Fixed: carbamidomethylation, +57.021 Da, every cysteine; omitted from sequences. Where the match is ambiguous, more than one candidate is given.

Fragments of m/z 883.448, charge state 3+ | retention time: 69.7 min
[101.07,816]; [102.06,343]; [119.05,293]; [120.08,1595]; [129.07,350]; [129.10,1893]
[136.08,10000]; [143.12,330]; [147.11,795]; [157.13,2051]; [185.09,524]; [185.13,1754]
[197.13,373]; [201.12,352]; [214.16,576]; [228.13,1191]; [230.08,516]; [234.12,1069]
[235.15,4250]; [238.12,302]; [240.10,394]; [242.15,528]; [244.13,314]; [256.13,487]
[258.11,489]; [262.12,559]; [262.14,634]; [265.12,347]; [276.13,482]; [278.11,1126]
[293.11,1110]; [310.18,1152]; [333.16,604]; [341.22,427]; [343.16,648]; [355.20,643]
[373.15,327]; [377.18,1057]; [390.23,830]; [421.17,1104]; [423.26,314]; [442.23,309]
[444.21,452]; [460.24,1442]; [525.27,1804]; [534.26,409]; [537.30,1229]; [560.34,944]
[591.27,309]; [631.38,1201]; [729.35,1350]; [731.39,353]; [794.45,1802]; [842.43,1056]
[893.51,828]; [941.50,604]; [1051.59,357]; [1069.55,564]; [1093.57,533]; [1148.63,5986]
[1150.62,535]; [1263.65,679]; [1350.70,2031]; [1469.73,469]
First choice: VYNFAGLYEQISDPSAVYAGIKDK (prob. 0.99)
Mods: none
Chemical formula: C122H182N28O38
Theoretical neutral mass: 2647.3170 Da
Precursor neutral mass: 2647.322 Da
Residues whose order the peaks leave open: V1-N3, F4-I11, S15-A16, G20-I21
Peak assignments: 147.11 y1 +K; 262.14 y2 +D; 390.23 y3 +K; 560.34 y5 +GI; 631.38 y6 +A; 794.45 y7 +Y; 893.51 y8 +V; 1051.59 y10 +SA; 1148.63 y11 +P; 1263.65 y12 +D; 1350.70 y13 +S; 377.18 b3 +VYN; 129.10 y1-H2O; 244.13 y2-H2O; 235.15 a2; 129.07 int AG; 185.09 int PS; 201.12 int IS; 214.16 int QI-CO; 234.12 int NF-CO; 238.12 int PSA-H2O; 240.10 int EQ-H2O; 242.15 int QI; 256.13 int PSA; 258.11 int EQ; 262.12 int NF; 265.12 int YE-CO; 276.13 int FAG; 278.11 int YN; 293.11 int YE; 333.16 int NFA; 355.20 int PSAV; 421.17 int YEQ; 444.21 int QISD; 534.26 int LYEQ; 101.07 immonium Q; 102.06 immonium E; 120.08 immonium F; 136.08 immonium Y
Further peaks fit a co-eluting peptide: RGSIDAELVQLNASIANYASLPTDK (3+, m/z 882.80): 460.24 y4; 729.35 b7; 731.39 y7; 842.43 b8

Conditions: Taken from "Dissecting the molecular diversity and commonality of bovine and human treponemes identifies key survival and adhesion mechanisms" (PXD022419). The sample: material: cell pellet. The digest was prepared with trypsin. Analysis was carried out on Q Exactive.